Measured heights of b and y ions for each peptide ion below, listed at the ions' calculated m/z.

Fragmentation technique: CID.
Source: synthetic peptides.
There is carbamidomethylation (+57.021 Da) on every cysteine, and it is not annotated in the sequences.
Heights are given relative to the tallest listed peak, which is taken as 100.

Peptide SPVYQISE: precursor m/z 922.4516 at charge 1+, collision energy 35
284.160 2 b3+
348.177 1 y3+
447.224 6 b4+
476.235 6 y4+
575.282 31 b5+
639.298 10 y5+
688.366 100 b6+
775.398 20 b7+

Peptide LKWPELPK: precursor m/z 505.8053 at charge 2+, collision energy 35
242.186 24 b2+
243.650 2 y4++
244.166 4 y2+
357.250 4 y3+
428.266 20 b3+
449.263 15 y7++
583.345 36 y5+
654.361 3 b5+
767.445 5 b6+
769.424 100 y6+

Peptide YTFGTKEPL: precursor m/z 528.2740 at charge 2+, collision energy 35
229.155 35 y2+
265.118 41 b2+
349.679 3 b6++
358.197 2 y3+
396.219 13 y7++
412.187 2 b3+
446.742 3 y8++
462.727 23 b8++
469.208 4 b4+
486.292 10 y4+
570.256 3 b5+
587.340 10 y5+
644.361 37 y6+
698.351 5 b6+
791.430 100 y7+
827.393 45 b7+
892.477 5 y8+

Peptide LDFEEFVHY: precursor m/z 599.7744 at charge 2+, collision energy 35
182.081 5 y1+
229.118 38 b2+
319.140 47 y2+
347.663 1 y5++
376.187 17 b3+
418.208 22 y3+
485.719 90 y7++
505.229 27 b4+
509.237 39 b8++
543.232 4 y8++
565.277 59 y4+
634.272 25 b5+
694.320 68 y5+
781.340 14 b6+
823.362 43 y6+
880.409 28 b7+
970.430 100 y7+
1017.468 16 b8+
1085.457 13 y8+

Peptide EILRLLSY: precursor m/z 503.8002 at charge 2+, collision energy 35
182.081 29 y1+
243.134 4 b2+
269.113 100 y2+
356.218 3 b3+
382.197 8 y3+
382.737 3 y6++
413.263 5 b7++
439.279 4 y7++
495.281 19 y4+
512.319 3 b4+
625.403 5 b5+
651.382 10 y5+
738.487 48 b6+
764.466 16 y6+
825.519 17 b7+

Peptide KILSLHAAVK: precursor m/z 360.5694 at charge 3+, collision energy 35
147.113 10 y1+
242.186 2 b2+
246.181 3 y2+
263.161 22 y5++
317.218 9 y3+
319.703 6 y6++
346.726 19 b6++
355.270 1 b3+
363.219 7 y7++
382.245 6 b7++
388.255 38 y4+
417.763 19 b8++
419.761 100 y8++
442.302 2 b4+
467.298 17 b9++
476.303 73 y9++
525.314 10 y5+
555.386 7 b5+
638.398 4 y6+
692.445 4 b6+
725.430 19 y7+
838.515 1 y8+

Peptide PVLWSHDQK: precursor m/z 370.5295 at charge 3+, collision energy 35
197.128 9 b2+
264.132 2 y4++
275.171 21 y2+
310.213 2 b3+
360.695 3 b6++
390.198 2 y3+
400.688 3 y6++
418.208 100 b7++
457.230 28 y7++
482.238 1 b8++
506.764 15 y8++
527.257 2 y4+
614.289 4 y5+

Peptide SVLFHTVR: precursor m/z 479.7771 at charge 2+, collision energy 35
175.119 4 y1+
187.108 19 b2+
256.651 20 y4++
274.187 5 y2+
300.192 19 b3+
330.185 18 y5++
375.235 27 y3+
386.727 100 y6++
436.261 7 y7++
447.260 4 b4+
512.294 58 y4+
584.319 7 b5+
659.362 59 y5+
685.367 3 b6+
772.446 45 y6+
784.435 2 b7+

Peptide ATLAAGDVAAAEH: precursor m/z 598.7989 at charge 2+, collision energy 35
285.119 4 y2+
286.176 5 b3+
356.156 14 y3+
357.213 19 b4+
427.194 31 y4+
428.250 30 b5+
456.215 2 y10++
485.272 6 b6+
498.231 26 y5+
512.757 36 y11++
563.280 2 y12++
699.367 14 b8+
712.326 14 y7+
769.348 100 y8+
770.404 55 b9+
840.385 54 y9+
841.441 30 b10+
911.422 27 y10+
912.479 13 b11+
1024.506 6 y11+
1041.521 4 b12+

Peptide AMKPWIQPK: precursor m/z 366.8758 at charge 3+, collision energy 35
203.085 7 b2+
243.158 2 y4++
244.166 4 y2+
307.660 4 b5++
384.724 4 y6++
428.233 2 b4+
448.771 100 y7++
485.308 8 y4+
514.292 65 y8++
614.312 3 b5+
768.440 13 y6+

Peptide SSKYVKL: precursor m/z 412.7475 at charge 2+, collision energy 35
132.102 18 y1+
175.071 17 b2+
260.197 37 y2+
303.166 10 b3+
325.715 66 y5++
347.200 55 b6++
359.265 18 y3+
369.231 36 y6++
466.230 22 b4+
522.329 64 y4+
565.298 100 b5+
650.424 36 y5+
693.393 39 b6+
737.456 3 y6+

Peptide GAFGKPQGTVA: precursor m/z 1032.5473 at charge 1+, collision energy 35
333.156 4 b4+
461.251 6 b5+
558.303 5 b6+
572.304 76 y6+
686.362 10 b7+
700.399 5 y7+
743.383 8 b8+
757.420 15 y8+
844.431 27 b9+
904.489 14 y9+
943.500 100 b10+